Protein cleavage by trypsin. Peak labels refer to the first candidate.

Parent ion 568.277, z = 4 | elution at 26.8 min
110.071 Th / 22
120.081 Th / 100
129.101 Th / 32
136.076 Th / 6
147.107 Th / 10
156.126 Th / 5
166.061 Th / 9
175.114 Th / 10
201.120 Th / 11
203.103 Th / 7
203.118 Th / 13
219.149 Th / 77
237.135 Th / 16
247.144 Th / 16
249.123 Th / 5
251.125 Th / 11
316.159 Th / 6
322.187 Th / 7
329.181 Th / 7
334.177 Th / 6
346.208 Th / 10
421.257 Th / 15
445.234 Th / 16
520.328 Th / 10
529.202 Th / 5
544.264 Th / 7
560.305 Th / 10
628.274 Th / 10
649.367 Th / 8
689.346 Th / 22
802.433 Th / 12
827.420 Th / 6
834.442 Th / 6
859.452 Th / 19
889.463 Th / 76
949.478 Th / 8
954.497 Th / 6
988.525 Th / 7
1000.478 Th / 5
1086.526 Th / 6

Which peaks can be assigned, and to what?
immonium H (110.071) | immonium F (120.081) | b2 (237.135) | y2 (322.187) | int EAK (329.181) | y3 (421.257) | y4 (520.328) | int HFED (529.202) | b5 (628.274) | y5 (649.367) | y7 (834.442) | y8 (949.478) | y9 (1086.526)

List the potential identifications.
  VHFEDLDEAKHDGQEVVFR (confidence 0.99)
Likely co-fragmented peptide: FVSLEDVQAK [z=2] - b2 (247.144) | b3 (334.177) | y3 (346.208) | y5 (560.305) | y6 (689.346) | y7 (802.433) | y8 (889.463)